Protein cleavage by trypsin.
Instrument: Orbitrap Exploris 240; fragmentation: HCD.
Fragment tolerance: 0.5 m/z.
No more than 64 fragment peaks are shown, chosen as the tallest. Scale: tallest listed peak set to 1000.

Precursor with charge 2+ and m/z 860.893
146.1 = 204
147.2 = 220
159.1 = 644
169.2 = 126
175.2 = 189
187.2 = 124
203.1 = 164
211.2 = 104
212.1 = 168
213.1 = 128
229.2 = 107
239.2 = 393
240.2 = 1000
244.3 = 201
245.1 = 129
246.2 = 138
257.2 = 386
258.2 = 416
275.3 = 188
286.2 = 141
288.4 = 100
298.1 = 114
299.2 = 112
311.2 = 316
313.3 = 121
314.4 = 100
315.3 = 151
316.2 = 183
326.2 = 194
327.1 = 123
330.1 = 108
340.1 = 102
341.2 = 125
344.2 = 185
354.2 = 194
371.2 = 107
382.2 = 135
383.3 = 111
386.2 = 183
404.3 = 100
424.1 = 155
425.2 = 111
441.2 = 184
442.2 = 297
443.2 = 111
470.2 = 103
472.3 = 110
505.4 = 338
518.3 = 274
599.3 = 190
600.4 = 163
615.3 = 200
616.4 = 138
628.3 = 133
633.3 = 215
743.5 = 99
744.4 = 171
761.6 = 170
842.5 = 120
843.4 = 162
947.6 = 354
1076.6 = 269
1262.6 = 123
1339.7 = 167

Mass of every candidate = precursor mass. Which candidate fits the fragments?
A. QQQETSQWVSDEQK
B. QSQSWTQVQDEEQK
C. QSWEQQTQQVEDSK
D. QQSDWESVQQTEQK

D
Series b and y, matched ions: 5 for A, 4 for B, 1 for C and 11 for D.

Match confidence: high, 99%
Peak assignments: 147.2 -> y1 | 159.1 -> Imm-W | 229.2 -> a2 | 239.2 -> b2-18 | 240.2 -> b2-17 | 257.2 -> b2 | 258.2 -> y2-17 | 275.3 -> y2 | 316.2 -> a3 | 326.2 -> b3-18 | 344.2 -> b3 | 386.2 -> y3-18 | 404.3 -> y3 | 441.2 -> b4-18 | 442.2 -> b4-17 | 443.2 -> b4-17 iso1 | 505.4 -> y4 | 628.3 -> b5-17 | 633.3 -> y5 | 743.5 -> y6-18 | 744.4 -> y6-17 | 761.6 -> y6 | 843.4 -> b7-18 | 947.6 -> y8 | 1076.6 -> y9 | 1262.6 -> y10